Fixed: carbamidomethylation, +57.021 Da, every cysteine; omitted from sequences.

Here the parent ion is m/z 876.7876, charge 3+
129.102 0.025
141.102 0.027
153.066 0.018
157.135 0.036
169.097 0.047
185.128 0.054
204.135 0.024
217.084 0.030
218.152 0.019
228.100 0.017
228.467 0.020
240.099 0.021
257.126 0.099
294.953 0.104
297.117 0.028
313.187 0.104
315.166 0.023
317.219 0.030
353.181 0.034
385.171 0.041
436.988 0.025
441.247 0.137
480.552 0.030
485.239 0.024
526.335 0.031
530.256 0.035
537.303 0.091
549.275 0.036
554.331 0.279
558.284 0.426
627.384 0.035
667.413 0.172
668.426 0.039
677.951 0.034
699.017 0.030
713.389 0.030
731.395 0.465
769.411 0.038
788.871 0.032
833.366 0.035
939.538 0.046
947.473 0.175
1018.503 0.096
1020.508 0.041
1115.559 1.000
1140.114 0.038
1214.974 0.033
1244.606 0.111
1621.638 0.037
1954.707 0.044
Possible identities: {"AIQQILSQGLGSSTEPASEPSTELGK": "very strong, 99%"}
Elemental formula: C111H186N30O43; Precursor mass error: +4.5 ppm; Species: Homo sapiens; Precursor neutral mass: 2627.341 Da
Annotated peaks:
204.135 → y2
317.219 → y3
731.395 → y7
947.473 → y9
1018.503 → y10
1115.559 → y11
558.284 → y11^2+
1244.606 → y12
788.871 → y16^2+
185.128 → b2
313.187 → b3
441.247 → b4
554.331 → b5
667.413 → b6
939.538 → b9
129.102 → y1-H2O
713.389 → y7-H2O
549.275 → y11-H2O^2+
537.303 → b5-NH3
157.135 → a2
526.335 → a5
141.102 → internal PA-CO
169.097 → internal PA
217.084 → internal SE
257.126 → internal QQ
315.166 → internal GLGS
385.171 → internal EPAS

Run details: Taxon: Homo sapiens. Cleavage enzyme: trypsin. The peptide ions were fragmented by HCD.